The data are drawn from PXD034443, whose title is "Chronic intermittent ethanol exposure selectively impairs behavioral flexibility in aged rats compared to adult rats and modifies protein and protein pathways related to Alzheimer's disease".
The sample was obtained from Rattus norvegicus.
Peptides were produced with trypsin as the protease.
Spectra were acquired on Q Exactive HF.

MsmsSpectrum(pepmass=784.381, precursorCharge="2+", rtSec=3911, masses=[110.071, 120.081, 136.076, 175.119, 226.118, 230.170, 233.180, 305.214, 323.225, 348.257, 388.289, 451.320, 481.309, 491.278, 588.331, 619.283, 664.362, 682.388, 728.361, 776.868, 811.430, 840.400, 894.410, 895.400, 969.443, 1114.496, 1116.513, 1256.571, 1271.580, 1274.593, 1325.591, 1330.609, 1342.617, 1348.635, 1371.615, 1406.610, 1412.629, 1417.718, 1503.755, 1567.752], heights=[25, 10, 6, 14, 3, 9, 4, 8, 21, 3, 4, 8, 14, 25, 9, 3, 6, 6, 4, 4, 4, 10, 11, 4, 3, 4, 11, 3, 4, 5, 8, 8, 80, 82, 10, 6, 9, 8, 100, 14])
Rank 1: [TMTpro]-M[Oxidation]FEFQNFER
Estimated confidence: 90%
PTMs: a TMTpro tag on the N-terminus and oxidation on M1 | Calculated monoisotopic mass: 1566.7462 Da | Share of listed intensity explained: 15% | Backbone bonds with an ion: 4 of 8 | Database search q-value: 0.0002 | Protein: Mitofusin-2 (Mfn2, Q8R500) | Taxon: Rattus norvegicus | Residues whose order the peaks leave open: F4-E8
Peak identities: 175.12 = y1; 840.40 = y6; 969.44 = y7; 1116.51 = y8; 728.36 = b3; 664.36 = b3-64; 811.43 = b4-64; 1567.75 = prec; 120.08 = imm(F); 305.21 = tag ion